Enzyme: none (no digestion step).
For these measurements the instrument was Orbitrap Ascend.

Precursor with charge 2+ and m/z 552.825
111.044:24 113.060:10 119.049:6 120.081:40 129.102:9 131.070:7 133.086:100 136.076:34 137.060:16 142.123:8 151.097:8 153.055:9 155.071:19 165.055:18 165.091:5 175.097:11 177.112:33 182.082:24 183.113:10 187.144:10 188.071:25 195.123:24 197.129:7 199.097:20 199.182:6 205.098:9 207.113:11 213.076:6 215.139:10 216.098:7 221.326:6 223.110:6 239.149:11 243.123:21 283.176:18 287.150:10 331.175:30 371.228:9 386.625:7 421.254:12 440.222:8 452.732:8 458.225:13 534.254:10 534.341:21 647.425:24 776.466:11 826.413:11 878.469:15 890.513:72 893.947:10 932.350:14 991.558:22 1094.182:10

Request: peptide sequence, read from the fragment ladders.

The precursor sits at m/z 552.825 with charge 2+, so the neutral mass is 1103.635 Da.

For the y series, read from the C-terminus and start from water plus a proton (19.018):
y? 421.254: +402.236 = a gap, not read here
y? 534.341: +113.087 = L/I
y? 647.425: +113.084 = L/I
y? 776.466: +129.041 = E
y? 890.513: +114.047 = N
y? 991.558: +101.045 = T
Final y -> MH+: 113.08 = L/I

b-ion ladder, read starting at the N-terminus, from a single proton (1.007):
b2 215.139: +214.132 = a gap that may be L/I + T (this step gives no order)
b4 458.225: +243.086 = a gap that may be D + Q, or E + N, or G + W (this step gives no order)

That gives LTNELL<gap 402.236>; these steps do not settle the rest. L is written for L/I.

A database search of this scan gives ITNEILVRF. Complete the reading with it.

402.236: VRF, 402.238 by calculation
Whole peptide: calculated 1103.634 Da, measured 1103.635.

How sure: 99%
Identified fragments: y3 = 421.254, y4 = 534.341, y5 = 647.425, y6 = 776.466, y7 = 890.513, y8 = 991.558, b2 = 215.139, b4 = 458.225, b2-H2O = 197.129, a2 = 187.144, immonium F = 120.081